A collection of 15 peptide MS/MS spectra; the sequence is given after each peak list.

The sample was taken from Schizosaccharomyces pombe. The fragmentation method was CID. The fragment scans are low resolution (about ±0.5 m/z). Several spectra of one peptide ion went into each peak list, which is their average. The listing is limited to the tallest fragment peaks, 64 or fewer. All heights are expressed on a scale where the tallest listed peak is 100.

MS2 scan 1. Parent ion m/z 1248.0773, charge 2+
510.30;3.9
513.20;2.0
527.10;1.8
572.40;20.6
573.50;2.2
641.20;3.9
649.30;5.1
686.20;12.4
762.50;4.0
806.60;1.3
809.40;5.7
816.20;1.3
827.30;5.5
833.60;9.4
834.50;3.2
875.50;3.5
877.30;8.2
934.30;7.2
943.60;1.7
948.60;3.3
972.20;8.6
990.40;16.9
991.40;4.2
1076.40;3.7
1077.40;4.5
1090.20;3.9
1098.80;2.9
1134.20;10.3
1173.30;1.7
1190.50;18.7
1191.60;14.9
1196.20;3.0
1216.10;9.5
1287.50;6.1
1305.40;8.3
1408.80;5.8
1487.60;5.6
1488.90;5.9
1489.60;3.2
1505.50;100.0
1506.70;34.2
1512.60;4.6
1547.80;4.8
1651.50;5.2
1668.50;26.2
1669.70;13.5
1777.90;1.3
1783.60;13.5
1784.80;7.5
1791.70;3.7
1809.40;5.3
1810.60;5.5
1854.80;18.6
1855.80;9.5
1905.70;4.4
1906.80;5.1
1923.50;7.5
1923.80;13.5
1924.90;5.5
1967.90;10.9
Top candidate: EVAIDIADYPFANQDFNPDANR, probability 99%
Monoisotopic mass: 2494.1401 Da | Explained intensity: 79% | Organism: Schizosaccharomyces pombe
Fragment matches: {"510.30": "b5-H2O", "572.40": "y5", "573.50": "y5 isotope", "641.20": "b6", "686.20": "y6", "809.40": "b8-H2O", "816.20": "y7-NH3", "827.30": "b8", "833.60": "y7", "834.50": "y7 isotope", "972.20": "b9-H2O", "990.40": "b9", "991.40": "b9 isotope", "1076.40": "y9", "1134.20": "y20 2+", "1190.50": "y10", "1191.60": "y10 isotope", "1287.50": "b12-H2O", "1305.40": "b12", "1487.60": "y13-H2O", "1505.50": "y13", "1506.70": "y13 isotope", "1547.80": "b14", "1651.50": "y14-NH3", "1668.50": "y14", "1669.70": "y14 isotope", "1783.60": "y15", "1791.70": "b16-H2O", "1854.80": "y16", "1855.80": "y16 isotope", "1905.70": "b17-H2O", "1923.80": "b17", "1924.90": "b17 isotope", "1967.90": "y17"}

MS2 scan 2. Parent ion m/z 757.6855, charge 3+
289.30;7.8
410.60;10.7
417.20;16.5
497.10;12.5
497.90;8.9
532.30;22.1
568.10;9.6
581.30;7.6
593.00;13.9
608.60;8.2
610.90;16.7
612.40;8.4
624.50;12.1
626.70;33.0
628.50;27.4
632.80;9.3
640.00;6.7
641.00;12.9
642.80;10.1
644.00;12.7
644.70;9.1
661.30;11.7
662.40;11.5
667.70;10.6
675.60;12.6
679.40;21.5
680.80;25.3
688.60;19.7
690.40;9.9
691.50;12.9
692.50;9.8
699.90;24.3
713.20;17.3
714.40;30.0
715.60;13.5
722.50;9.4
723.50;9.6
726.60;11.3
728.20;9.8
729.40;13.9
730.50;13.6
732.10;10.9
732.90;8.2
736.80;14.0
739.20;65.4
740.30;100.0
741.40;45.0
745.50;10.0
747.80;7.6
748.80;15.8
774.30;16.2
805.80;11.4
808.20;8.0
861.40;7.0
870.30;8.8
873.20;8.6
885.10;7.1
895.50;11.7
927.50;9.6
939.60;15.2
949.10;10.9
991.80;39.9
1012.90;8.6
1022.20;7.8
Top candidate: EVFPGMIVGGM[Oxidation]ELSEFDGANR, probability 98%
Monoisotopic mass: 2270.0348 Da | Explained intensity: 32% | Organism: Schizosaccharomyces pombe
Fragment matches: {"289.30": "y2", "417.20": "y4", "532.30": "y5", "568.10": "b11 2+", "642.80": "y11 2+", "661.30": "b6", "679.40": "y6", "699.90": "y13 2+", "740.30": "y14-H2O 2+", "774.30": "b7", "805.80": "y15 2+", "808.20": "y7", "861.40": "b16-H2O 2+", "895.50": "y8", "991.80": "b19 2+", "1022.20": "y19 2+"}

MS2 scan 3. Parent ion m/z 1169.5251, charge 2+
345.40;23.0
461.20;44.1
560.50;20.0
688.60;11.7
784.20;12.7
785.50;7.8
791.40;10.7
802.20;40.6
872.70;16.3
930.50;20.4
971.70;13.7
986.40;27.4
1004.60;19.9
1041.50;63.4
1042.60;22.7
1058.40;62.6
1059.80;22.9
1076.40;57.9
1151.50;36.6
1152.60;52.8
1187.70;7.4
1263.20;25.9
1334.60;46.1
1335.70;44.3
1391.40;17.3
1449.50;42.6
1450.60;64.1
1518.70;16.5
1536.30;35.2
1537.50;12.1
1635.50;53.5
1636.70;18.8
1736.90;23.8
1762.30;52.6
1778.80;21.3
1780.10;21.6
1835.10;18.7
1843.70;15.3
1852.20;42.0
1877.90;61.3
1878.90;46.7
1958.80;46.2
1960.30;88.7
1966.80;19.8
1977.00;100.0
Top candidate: DASVNDTDADFEQQNQVVQSK, probability 99%
Monoisotopic mass: 2337.0357 Da | Explained intensity: 69% | Organism: Schizosaccharomyces pombe
Fragment matches: {"461.20": "y4", "560.50": "y5", "688.60": "y6", "785.50": "y7-NH3", "802.20": "y7", "930.50": "y8", "986.40": "b10-H2O", "1004.60": "b10", "1041.50": "y9-NH3", "1042.60": "y9-NH3 isotope", "1058.40": "y9", "1076.40": "y19 2+", "1151.50": "b11", "1187.70": "y10", "1263.20": "b12-NH3", "1334.60": "y11", "1335.70": "y11 isotope", "1391.40": "b13-NH3", "1449.50": "y12", "1518.70": "b14-H2O", "1536.30": "b14", "1537.50": "b14 isotope", "1635.50": "y14", "1636.70": "y14 isotope", "1736.90": "y15", "1778.80": "b16", "1877.90": "b17", "1878.90": "b17 isotope", "1958.80": "b18-H2O", "1977.00": "b18"}

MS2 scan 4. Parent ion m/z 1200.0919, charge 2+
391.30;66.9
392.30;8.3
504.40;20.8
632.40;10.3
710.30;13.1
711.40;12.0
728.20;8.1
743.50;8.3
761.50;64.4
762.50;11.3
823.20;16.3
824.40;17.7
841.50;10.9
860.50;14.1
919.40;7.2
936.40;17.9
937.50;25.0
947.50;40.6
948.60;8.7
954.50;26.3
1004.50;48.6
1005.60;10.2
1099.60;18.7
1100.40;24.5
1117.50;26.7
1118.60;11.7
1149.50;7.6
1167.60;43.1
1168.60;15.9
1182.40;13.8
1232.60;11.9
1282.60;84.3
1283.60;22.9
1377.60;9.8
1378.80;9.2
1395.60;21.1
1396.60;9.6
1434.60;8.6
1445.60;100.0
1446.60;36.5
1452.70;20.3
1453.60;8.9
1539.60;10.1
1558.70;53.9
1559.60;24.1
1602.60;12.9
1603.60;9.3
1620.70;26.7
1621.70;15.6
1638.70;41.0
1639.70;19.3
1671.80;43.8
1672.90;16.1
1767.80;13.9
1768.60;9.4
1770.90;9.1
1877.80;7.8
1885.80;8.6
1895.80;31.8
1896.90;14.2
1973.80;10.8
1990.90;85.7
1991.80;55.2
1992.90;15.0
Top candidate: ENQAADVLLYDYGSVEQIPFK, probability 99%
Monoisotopic mass: 2398.1693 Da | Explained intensity: 91% | Organism: Schizosaccharomyces pombe
Fragment matches: {"391.30": "y3", "392.30": "y3 isotope", "504.40": "y4", "632.40": "y5", "710.30": "b7-H2O", "728.20": "b7", "761.50": "y6", "762.50": "y6 isotope", "824.40": "b8-NH3", "841.50": "b8", "860.50": "y7", "936.40": "b9-H2O", "937.50": "b9-NH3", "947.50": "y8", "948.60": "y8 isotope", "954.50": "b9", "1004.50": "y9", "1005.60": "y9 isotope", "1099.60": "b10-H2O", "1100.40": "b10-NH3", "1117.50": "b10", "1118.60": "b10 isotope", "1149.50": "y10-H2O", "1167.60": "y10", "1168.60": "y10 isotope", "1232.60": "b11", "1282.60": "y11", "1283.60": "y11 isotope", "1377.60": "b12-H2O", "1395.60": "b12", "1396.60": "b12 isotope", "1434.60": "b13-H2O", "1445.60": "y12", "1446.60": "y12 isotope", "1452.70": "b13", "1453.60": "b13 isotope", "1539.60": "b14", "1558.70": "y13", "1559.60": "y13 isotope", "1620.70": "b15-H2O", "1638.70": "b15", "1639.70": "b15 isotope", "1671.80": "y14", "1672.90": "y14 isotope", "1767.80": "b16", "1770.90": "y15", "1877.80": "b17-H2O", "1885.80": "y16", "1895.80": "b17", "1896.90": "b17 isotope", "1990.90": "b18-H2O", "1991.80": "b18-H2O isotope"}

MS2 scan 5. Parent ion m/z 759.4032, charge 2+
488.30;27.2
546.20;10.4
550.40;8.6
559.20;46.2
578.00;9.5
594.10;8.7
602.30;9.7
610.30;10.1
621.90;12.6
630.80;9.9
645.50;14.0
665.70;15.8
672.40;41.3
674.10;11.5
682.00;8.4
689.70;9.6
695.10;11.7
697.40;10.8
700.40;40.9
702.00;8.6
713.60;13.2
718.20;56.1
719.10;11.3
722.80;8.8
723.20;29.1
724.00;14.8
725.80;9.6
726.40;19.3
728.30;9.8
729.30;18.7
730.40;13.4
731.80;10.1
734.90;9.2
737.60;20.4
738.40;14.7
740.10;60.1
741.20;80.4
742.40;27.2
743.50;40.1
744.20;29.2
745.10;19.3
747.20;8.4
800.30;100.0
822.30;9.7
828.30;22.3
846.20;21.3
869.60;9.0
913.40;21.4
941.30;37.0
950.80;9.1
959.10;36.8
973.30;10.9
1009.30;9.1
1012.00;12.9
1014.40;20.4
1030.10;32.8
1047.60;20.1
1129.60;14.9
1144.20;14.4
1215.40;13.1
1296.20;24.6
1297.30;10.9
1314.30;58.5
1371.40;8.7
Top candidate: GTVMDTLGAIANAVGK, probability 99%
Monoisotopic mass: 1516.7919 Da | Explained intensity: 43% | Organism: Schizosaccharomyces pombe
Fragment matches: {"488.30": "y5", "559.20": "y6", "630.80": "y13 2+", "672.40": "y7", "718.20": "b7", "719.10": "b7 isotope", "743.50": "y8", "800.30": "y9", "828.30": "b9-H2O", "846.20": "b9", "913.40": "y10", "941.30": "b10-H2O", "959.10": "b10", "1014.40": "y11", "1129.60": "y12", "1215.40": "b13", "1314.30": "b14", "1371.40": "b15"}

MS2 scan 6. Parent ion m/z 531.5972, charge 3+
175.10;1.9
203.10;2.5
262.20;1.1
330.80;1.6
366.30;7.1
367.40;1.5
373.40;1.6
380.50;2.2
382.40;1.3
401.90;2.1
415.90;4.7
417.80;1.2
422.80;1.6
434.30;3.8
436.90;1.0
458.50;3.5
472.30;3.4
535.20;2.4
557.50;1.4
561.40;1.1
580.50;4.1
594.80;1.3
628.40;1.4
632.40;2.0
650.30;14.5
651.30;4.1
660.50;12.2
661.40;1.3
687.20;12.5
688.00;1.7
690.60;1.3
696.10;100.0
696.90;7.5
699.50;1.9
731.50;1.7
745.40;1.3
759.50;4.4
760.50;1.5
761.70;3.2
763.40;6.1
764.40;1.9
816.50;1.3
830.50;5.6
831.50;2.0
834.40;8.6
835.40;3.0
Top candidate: AMAMRVVAIDTGDDK, probability 99%
Monoisotopic mass: 1591.7698 Da | Explained intensity: 80% | Organism: Schizosaccharomyces pombe
Fragment matches: {"203.10": "b2", "380.50": "b7 2+", "415.90": "b8 2+", "434.30": "y4", "472.30": "b9 2+", "535.20": "y5", "580.50": "b11 2+", "650.30": "y6", "651.30": "y6 isotope", "660.50": "y12 2+ or b6", "687.20": "y13-H2O 2+ or y13-NH3 2+", "696.10": "y13 2+", "759.50": "b7", "760.50": "b7 isotope", "761.70": "y14 2+", "763.40": "y7", "764.40": "y7 isotope", "830.50": "b8", "831.50": "b8 isotope", "834.40": "y8", "835.40": "y8 isotope"}

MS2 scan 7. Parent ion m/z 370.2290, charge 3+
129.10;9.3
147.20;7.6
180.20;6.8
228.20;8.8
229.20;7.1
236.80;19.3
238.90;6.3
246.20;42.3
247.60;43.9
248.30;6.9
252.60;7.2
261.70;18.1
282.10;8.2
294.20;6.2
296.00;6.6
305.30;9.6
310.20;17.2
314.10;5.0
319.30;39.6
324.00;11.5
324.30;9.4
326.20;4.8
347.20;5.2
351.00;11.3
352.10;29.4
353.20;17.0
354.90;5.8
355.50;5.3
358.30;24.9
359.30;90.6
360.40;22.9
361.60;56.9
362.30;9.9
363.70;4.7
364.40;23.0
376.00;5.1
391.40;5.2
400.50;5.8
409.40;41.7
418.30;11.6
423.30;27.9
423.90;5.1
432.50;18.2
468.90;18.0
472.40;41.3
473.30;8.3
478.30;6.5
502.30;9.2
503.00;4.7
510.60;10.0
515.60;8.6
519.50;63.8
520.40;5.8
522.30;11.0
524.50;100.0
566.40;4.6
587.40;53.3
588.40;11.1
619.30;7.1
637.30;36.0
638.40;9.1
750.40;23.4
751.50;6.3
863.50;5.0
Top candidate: ATHVLDLLVK, probability 99%
Monoisotopic mass: 1107.6652 Da | Explained intensity: 58% | Organism: Schizosaccharomyces pombe
Fragment matches: {"129.10": "y1-H2O", "147.20": "y1", "180.20": "y3 2+", "228.20": "y2-H2O", "236.80": "y4 2+", "246.20": "y2", "261.70": "b5 2+", "282.10": "a3", "294.20": "y5 2+", "310.20": "b3", "319.30": "b6 2+", "351.00": "y6 2+", "359.30": "y3", "360.40": "y3 isotope", "364.40": "precursor-H2O 3+", "400.50": "y7 2+", "423.30": "b8-H2O 2+", "432.50": "b8 2+", "468.90": "y8 2+", "472.40": "y4", "473.30": "y4 isotope", "519.50": "y9 2+", "522.30": "b5", "587.40": "y5", "588.40": "y5 isotope", "619.30": "b6-H2O", "637.30": "b6", "638.40": "b6 isotope", "750.40": "b7", "751.50": "b7 isotope", "863.50": "b8"}

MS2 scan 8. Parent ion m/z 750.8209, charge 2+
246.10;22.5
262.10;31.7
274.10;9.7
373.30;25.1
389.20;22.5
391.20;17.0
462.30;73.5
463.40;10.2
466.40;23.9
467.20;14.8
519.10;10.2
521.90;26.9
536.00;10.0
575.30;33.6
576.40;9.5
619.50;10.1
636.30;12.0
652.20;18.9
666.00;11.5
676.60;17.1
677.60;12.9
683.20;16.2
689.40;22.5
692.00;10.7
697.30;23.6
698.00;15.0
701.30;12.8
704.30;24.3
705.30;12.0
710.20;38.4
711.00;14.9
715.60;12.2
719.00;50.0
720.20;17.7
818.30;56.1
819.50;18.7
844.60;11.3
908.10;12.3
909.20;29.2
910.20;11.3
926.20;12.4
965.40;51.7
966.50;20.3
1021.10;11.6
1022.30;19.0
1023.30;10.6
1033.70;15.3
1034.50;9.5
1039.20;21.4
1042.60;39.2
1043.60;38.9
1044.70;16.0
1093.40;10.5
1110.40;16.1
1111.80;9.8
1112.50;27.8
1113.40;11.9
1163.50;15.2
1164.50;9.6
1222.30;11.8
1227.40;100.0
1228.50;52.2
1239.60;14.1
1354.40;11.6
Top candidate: C[Carbamidomethyl]LDM[Oxidation]FNEIAEDK, probability 99%
Monoisotopic mass: 1499.6272 Da | Explained intensity: 54% | Organism: Schizosaccharomyces pombe
Fragment matches: {"246.10": "a2", "262.10": "y2", "274.10": "b2", "389.20": "b3", "391.20": "y3", "462.30": "y4", "463.40": "y4 isotope", "536.00": "b4", "575.30": "y5", "576.40": "y5 isotope", "683.20": "b5", "704.30": "y6", "705.30": "y6 isotope", "818.30": "y7", "909.20": "b7-NH3", "910.20": "b7-NH3 isotope", "926.20": "b7", "965.40": "y8", "966.50": "y8 isotope", "1022.30": "b8-NH3", "1023.30": "b8-NH3 isotope", "1093.40": "b9-NH3", "1110.40": "b9", "1112.50": "y9", "1113.40": "y9 isotope", "1227.40": "y10", "1228.50": "y10 isotope", "1239.60": "b10", "1354.40": "b11"}

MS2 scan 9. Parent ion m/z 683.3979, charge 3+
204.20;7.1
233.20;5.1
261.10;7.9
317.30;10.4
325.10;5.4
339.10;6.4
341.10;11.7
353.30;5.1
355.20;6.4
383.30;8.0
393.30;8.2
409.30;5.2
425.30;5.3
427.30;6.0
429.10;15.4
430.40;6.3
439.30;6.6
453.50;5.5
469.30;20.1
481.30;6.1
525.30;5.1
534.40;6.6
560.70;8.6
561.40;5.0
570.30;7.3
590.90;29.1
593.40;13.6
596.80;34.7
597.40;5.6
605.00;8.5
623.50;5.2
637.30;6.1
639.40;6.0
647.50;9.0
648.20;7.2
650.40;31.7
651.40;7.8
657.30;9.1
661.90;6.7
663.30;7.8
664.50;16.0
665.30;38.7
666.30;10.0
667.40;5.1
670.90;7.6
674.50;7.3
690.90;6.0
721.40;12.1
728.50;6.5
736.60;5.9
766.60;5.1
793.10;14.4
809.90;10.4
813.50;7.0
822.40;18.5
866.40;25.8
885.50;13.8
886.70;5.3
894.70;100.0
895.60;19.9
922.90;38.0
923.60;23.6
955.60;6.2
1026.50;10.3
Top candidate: FLPIVSGVAAASLTAGYLLGK, probability 99%
Monoisotopic mass: 2047.1718 Da | Explained intensity: 51% | Organism: Schizosaccharomyces pombe
Fragment matches: {"204.20": "y2", "233.20": "a2", "261.10": "b2", "317.30": "y3", "430.40": "y4", "469.30": "b10-H2O 2+", "570.30": "b5", "593.40": "y5", "605.00": "b13-H2O 2+", "639.40": "b6-H2O", "650.40": "y6", "651.40": "y6 isotope", "657.30": "b6", "664.50": "b14 2+", "721.40": "y7", "728.50": "b16 2+", "809.90": "b17 2+", "813.50": "b8", "822.40": "y8", "866.40": "b18 2+ or b9-H2O", "885.50": "y19-H2O 2+", "894.70": "y19 2+", "922.90": "b19 2+", "955.60": "b10", "1026.50": "b11"}

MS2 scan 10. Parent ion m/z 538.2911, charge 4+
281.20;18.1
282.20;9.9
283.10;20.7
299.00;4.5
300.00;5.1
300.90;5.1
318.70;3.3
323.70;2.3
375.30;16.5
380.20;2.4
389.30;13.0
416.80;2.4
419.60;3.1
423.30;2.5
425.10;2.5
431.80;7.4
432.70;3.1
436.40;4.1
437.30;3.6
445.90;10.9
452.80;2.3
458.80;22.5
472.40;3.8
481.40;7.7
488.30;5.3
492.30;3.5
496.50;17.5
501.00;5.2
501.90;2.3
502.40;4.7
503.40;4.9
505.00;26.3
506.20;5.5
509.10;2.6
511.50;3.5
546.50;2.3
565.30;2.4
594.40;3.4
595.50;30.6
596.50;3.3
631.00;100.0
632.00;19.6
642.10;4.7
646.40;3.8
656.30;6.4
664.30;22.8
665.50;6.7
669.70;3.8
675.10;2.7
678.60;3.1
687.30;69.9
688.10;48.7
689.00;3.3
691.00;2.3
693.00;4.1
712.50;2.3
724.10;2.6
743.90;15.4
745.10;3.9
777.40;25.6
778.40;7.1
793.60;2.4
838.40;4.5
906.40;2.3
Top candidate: AGVHVTVLLADVHAFLDNMK, probability 90%
Monoisotopic mass: 2149.1354 Da | Explained intensity: 57% | Organism: Schizosaccharomyces pombe
Fragment matches: {"283.10": "b6 2+", "375.30": "y3-NH3 or y6-H2O 2+", "389.30": "b8 2+", "445.90": "b9 2+", "458.80": "y12 3+", "496.50": "y13 3+", "565.30": "b6", "595.50": "y10 2+", "631.00": "y11 2+", "664.30": "b7", "687.30": "y12 2+", "743.90": "y13 2+", "777.40": "b8", "778.40": "b8 isotope", "838.40": "y7"}

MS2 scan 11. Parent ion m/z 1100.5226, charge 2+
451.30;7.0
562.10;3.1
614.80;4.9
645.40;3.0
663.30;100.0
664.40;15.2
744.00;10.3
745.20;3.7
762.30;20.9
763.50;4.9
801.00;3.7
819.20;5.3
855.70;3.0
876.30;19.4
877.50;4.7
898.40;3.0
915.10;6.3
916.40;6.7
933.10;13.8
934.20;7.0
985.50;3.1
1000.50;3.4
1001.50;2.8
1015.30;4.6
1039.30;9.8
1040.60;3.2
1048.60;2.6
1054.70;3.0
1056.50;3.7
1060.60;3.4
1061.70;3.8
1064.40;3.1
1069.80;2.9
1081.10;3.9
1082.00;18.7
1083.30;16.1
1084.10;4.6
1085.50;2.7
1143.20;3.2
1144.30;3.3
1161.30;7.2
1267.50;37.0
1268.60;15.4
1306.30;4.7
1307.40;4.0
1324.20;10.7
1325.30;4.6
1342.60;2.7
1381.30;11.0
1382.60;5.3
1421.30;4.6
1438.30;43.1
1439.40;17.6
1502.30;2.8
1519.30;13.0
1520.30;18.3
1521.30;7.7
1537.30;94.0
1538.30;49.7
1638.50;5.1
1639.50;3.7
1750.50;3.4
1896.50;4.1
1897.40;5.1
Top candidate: AVYVESIGNPMYNVPDFER, probability 99%
Monoisotopic mass: 2199.0307 Da | Explained intensity: 77% | Organism: Schizosaccharomyces pombe
Fragment matches: {"562.10": "b5", "663.30": "y5", "664.40": "y5 isotope", "744.00": "b7-H2O or y6-H2O", "762.30": "y6 or b7", "819.20": "b8", "876.30": "y7", "915.10": "b9-H2O", "916.40": "b9-NH3", "933.10": "b9", "934.20": "b9 isotope", "1015.30": "y17 2+", "1039.30": "y8", "1143.20": "b11-H2O", "1144.30": "b11-NH3", "1161.30": "b11", "1267.50": "y10", "1268.60": "y10 isotope", "1306.30": "b12-H2O", "1324.20": "b12", "1325.30": "b12 isotope", "1381.30": "y11", "1438.30": "y12", "1439.40": "y12 isotope", "1519.30": "b14-H2O", "1537.30": "b14", "1538.30": "b14 isotope", "1638.50": "y14", "1639.50": "y14 isotope", "1750.50": "y15-NH3", "1896.50": "b17", "1897.40": "b17 isotope"}

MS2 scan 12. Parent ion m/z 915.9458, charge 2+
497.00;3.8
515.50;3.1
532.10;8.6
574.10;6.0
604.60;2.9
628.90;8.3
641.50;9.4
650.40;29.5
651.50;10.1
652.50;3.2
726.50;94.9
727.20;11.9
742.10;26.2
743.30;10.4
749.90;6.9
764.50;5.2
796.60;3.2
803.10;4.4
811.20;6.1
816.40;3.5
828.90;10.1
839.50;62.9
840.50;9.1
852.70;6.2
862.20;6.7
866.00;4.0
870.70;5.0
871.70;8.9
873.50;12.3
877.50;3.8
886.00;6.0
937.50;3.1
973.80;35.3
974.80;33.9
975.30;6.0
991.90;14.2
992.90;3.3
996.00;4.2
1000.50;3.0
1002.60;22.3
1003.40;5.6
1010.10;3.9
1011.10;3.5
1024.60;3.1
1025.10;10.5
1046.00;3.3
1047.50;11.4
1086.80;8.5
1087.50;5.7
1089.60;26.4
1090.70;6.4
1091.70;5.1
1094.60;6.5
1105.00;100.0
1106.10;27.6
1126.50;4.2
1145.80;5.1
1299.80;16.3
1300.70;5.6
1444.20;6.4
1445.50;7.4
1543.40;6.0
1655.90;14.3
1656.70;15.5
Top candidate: C[Pyro-carbamidomethyl]SDWPLSYLPNQVIR, probability 99%
Monoisotopic mass: 1829.8771 Da | Explained intensity: 41% | Organism: Schizosaccharomyces pombe
Fragment matches: {"515.50": "y4", "532.10": "b4", "641.50": "y11-H2O 2+", "650.40": "y11 2+", "726.50": "y6", "742.10": "b6", "811.20": "b7-H2O", "839.50": "y7", "840.50": "y7 isotope", "1002.60": "y8", "1003.40": "y8 isotope", "1087.50": "b9-H2O", "1089.60": "y9", "1090.70": "y9 isotope", "1299.80": "y11", "1300.70": "y11 isotope"}

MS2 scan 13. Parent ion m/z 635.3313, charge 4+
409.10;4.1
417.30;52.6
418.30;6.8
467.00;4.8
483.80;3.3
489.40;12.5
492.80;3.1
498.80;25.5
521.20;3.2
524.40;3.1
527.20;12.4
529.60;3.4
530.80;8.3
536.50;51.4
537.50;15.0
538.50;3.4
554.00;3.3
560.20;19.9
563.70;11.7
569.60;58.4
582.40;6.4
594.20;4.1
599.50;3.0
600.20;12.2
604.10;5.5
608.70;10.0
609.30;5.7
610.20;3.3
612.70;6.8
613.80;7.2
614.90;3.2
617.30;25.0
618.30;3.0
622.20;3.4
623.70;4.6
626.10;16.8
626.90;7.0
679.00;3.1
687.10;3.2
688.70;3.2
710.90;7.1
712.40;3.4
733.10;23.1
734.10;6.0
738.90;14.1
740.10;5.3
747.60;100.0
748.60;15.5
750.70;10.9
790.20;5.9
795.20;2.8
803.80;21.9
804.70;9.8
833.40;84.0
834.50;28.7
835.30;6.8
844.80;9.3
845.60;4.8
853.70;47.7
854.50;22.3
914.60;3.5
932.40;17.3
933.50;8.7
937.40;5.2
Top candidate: C[Carbamidomethyl]ENAHVLLHPGQHIVPQQAVYK, probability 99%
Monoisotopic mass: 2537.2961 Da | Explained intensity: 60% | Organism: Schizosaccharomyces pombe
Fragment matches: {"409.10": "y3", "417.30": "y7 2+", "498.80": "b13 3+", "536.50": "b14 3+", "569.60": "b15 3+", "594.20": "b5-H2O", "733.10": "y13 2+", "747.60": "b13 2+", "750.70": "y20 3+", "803.80": "b14 2+", "833.40": "y7", "834.50": "y7 isotope", "853.70": "b15 2+", "932.40": "y8", "933.50": "y8 isotope", "937.40": "b8"}

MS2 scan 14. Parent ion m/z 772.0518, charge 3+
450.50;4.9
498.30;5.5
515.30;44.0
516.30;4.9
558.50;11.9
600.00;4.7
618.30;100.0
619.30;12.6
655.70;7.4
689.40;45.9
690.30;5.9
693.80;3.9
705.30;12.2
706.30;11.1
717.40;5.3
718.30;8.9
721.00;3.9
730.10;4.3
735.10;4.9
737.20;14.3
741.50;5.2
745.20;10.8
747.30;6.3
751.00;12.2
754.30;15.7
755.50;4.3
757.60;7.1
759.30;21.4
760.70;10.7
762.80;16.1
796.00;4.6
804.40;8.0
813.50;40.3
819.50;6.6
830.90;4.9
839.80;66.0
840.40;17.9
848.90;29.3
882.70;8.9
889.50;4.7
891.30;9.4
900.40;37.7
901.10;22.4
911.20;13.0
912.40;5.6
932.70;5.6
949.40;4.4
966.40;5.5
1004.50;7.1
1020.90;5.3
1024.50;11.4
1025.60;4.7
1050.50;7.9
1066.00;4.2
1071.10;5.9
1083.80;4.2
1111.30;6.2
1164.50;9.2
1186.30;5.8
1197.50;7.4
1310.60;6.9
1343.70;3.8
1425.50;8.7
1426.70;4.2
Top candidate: DVSNVPEDDLLIDISAPASTSR, probability 99%
Monoisotopic mass: 2313.1336 Da | Explained intensity: 58% | Organism: Schizosaccharomyces pombe
Fragment matches: {"498.30": "b5-NH3", "515.30": "b5", "516.30": "b5 isotope", "618.30": "y6", "619.30": "y6 isotope", "689.40": "y7", "690.30": "y7 isotope", "730.10": "y14 2+", "741.50": "b7", "759.30": "y8-NH3", "804.40": "b15-H2O 2+", "813.50": "b15 2+", "839.80": "b16-H2O 2+", "848.90": "b16 2+", "889.50": "y9", "900.40": "y17 2+", "1004.50": "y10", "1050.50": "y20 2+", "1197.50": "b11", "1310.60": "b12", "1343.70": "y13", "1425.50": "b13", "1426.70": "b13 isotope"}

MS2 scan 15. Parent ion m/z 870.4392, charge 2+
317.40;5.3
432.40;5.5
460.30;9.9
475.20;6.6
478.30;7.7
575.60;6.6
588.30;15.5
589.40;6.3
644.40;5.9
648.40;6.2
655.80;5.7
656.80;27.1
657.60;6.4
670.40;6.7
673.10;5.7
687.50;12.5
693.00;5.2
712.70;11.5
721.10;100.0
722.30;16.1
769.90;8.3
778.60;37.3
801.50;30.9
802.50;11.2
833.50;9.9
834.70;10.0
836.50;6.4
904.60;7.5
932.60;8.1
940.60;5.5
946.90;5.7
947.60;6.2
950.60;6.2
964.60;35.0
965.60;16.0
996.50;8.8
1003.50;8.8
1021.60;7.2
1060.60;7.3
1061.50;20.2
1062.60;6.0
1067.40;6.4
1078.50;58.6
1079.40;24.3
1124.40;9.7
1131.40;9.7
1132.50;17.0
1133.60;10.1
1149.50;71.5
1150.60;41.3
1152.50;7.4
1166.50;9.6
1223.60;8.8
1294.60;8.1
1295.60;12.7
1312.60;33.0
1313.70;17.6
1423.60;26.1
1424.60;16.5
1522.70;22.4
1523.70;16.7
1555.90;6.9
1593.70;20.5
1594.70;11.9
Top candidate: ALDGAYANYNVRDVAK, probability 99%
Monoisotopic mass: 1738.8638 Da | Explained intensity: 75% | Organism: Schizosaccharomyces pombe
Fragment matches: {"588.30": "y5", "589.40": "y5 isotope", "644.40": "b7-H2O", "656.80": "y11 2+", "670.40": "y6-NH3", "687.50": "y6", "721.10": "y13 2+", "778.60": "y14 2+", "801.50": "y7", "802.50": "y7 isotope", "964.60": "y8", "965.60": "y8 isotope", "1060.60": "y9-H2O", "1061.50": "y9-NH3", "1062.60": "y9-NH3 isotope", "1078.50": "y9", "1079.40": "y9 isotope", "1132.50": "y10-NH3", "1133.60": "y10-NH3 isotope", "1149.50": "y10", "1150.60": "y10 isotope", "1152.50": "b11", "1294.60": "y11-H2O", "1295.60": "y11-NH3", "1312.60": "y11", "1313.70": "y11 isotope", "1423.60": "b13", "1424.60": "b13 isotope", "1522.70": "b14", "1523.70": "b14 isotope", "1593.70": "b15", "1594.70": "b15 isotope"}